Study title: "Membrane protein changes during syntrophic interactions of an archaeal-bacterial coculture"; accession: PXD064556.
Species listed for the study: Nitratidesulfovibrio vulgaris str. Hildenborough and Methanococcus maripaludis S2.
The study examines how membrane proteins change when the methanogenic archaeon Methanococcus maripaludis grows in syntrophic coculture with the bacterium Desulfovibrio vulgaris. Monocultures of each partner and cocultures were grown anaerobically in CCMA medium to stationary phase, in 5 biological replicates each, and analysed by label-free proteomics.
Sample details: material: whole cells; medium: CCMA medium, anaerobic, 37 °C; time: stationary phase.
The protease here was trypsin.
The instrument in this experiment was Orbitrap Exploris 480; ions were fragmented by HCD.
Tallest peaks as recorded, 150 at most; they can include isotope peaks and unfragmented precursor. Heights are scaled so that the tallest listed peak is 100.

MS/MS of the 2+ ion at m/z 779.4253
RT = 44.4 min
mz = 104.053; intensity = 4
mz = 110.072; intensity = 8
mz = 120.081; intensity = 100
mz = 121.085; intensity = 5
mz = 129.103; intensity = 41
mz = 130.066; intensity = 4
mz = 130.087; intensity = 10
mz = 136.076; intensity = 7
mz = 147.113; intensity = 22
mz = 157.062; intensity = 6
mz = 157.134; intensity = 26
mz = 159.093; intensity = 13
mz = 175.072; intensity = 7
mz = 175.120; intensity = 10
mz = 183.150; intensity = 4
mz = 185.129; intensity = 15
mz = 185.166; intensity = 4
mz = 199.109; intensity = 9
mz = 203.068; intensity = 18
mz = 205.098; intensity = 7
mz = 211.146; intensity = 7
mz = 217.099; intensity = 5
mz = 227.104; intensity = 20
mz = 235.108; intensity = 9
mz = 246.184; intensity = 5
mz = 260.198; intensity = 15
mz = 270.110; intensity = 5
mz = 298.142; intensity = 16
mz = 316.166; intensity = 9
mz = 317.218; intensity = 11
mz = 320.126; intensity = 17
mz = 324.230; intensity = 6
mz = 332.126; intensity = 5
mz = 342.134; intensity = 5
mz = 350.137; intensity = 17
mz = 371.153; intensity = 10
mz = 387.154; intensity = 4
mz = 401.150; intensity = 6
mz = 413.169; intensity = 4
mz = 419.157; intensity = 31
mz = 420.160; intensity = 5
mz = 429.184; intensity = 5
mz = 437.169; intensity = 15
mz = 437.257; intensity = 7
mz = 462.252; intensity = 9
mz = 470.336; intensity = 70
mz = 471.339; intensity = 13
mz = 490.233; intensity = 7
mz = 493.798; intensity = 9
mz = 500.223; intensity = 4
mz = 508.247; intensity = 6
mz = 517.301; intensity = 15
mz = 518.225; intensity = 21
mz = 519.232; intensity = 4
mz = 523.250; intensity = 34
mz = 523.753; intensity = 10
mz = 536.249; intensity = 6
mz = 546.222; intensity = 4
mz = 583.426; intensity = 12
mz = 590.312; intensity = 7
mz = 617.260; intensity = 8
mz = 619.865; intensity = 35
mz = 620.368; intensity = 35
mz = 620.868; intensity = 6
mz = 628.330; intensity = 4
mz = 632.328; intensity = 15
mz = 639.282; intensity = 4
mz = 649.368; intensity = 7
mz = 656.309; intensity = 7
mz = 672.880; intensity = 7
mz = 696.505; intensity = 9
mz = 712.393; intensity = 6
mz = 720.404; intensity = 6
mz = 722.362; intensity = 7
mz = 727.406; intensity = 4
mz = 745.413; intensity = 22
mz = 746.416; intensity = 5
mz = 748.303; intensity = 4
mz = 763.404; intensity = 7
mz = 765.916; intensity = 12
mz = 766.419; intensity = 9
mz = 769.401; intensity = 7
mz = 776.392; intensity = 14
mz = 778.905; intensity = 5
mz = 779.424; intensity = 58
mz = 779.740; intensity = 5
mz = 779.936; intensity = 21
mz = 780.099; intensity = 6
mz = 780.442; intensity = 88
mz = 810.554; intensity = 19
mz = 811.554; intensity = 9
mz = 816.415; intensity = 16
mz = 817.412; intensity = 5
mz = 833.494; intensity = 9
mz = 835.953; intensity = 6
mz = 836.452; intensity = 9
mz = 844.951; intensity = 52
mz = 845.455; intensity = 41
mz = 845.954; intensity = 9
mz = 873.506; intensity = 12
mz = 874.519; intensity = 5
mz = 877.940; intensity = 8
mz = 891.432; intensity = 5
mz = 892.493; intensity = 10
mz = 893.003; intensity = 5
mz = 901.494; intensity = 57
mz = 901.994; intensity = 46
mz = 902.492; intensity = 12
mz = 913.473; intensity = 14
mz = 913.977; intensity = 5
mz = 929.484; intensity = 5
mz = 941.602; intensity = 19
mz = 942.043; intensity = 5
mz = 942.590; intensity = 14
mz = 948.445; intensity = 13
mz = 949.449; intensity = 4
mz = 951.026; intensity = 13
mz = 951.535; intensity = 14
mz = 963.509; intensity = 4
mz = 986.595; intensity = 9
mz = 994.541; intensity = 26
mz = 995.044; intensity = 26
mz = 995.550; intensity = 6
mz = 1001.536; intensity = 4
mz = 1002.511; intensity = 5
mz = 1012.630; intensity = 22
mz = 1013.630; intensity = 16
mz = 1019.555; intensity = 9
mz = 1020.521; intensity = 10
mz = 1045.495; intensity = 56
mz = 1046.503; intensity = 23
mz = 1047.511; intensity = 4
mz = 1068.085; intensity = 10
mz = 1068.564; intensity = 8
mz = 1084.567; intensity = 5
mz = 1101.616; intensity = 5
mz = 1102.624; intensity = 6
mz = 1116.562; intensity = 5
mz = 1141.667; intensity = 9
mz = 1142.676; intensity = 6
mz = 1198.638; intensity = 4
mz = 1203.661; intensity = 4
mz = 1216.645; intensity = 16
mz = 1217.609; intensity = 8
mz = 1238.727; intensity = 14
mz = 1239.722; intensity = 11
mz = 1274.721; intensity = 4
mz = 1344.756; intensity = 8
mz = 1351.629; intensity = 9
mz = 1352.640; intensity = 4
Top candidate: FGDPEAMNLLPILK
Probability: 0.99
Calculated mass: 1556.8273 Da
Error: +5.6 ppm
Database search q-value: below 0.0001
Neutral mass: 1556.836 Da
Identified fragments:
immonium F: 120.081
y4: 470.336
precursor 2+: 779.424
y1-H2O: 129.103
y11 2+ 13C: 620.368
y11 2+: 619.865
y1: 147.113
y9: 1012.630
a5: 518.225
y7: 810.554
b3: 320.126
y9 13C: 1013.630
int PEA: 298.142
y2: 260.198
y11: 1238.727
y4 13C: 471.339
y5: 583.426
y11 13C: 1239.722
y1-NH3: 130.087
y6: 696.505
y7 13C: 811.554
y10: 1141.667
b6: 617.260
b2: 205.098
int PEAMNL: 656.309
y11 2+ 13C2: 620.868
int LLP: 324.230
y10 13C: 1142.676
int PEAM: 429.184
int EAM: 332.126
int GDP: 270.110
immonium F 13C: 121.085
b5: 546.222
b7: 748.303
int DPEA: 413.169
a5 13C: 519.232
immonium M: 104.053
Further peaks fit a co-eluting peptide: SDFSVIGTWKDDIKIDAEAVK (3+, m/z 779.74): b2 203.068, y2 246.184, y3 317.218, b3 350.137, b4 437.169, y5 517.301, y6 632.328, y7 745.413, y8 873.506, y9 986.595, y10 1101.616, y11 1216.645, b12 1351.629